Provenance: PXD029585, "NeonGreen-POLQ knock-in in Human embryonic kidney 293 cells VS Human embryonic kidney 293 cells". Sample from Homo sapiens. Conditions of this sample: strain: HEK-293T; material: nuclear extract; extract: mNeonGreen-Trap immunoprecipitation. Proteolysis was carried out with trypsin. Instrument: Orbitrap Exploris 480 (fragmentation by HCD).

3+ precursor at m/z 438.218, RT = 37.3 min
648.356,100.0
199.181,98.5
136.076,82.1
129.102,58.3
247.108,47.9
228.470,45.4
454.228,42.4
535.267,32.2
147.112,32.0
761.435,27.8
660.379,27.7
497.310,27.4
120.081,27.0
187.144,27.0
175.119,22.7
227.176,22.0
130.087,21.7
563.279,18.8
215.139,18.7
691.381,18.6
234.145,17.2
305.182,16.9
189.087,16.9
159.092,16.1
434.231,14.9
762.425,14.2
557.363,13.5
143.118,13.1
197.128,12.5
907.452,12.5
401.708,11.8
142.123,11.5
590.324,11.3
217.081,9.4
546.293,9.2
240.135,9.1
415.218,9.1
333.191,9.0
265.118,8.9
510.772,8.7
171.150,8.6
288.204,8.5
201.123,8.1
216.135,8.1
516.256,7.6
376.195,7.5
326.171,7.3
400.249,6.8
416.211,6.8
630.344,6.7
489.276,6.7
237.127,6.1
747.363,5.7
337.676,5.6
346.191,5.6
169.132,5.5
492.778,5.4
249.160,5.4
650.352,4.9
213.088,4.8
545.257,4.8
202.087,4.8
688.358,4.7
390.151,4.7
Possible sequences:
  EYLSEKETWK (99%)
PTMs: none
Theoretical neutral mass: 1311.6347 Da
Matched intensity: 29%
Species: Homo sapiens
Residues the ladder does not order: E1-Y2, S4-E5, E7-T8
Peak assignments: y1 (147.112); y2 (333.191); y4 (563.279); y5 (691.381); y5²⁺ (346.191); y7 (907.452); y7²⁺ (454.228); y8²⁺ (510.772); y1-H2O (129.102); y1-NH3 (130.087); y5-NH3²⁺ (337.676); y6-H2O²⁺ (401.708); a2 (265.118); imm. Y (136.076); imm. W (159.092)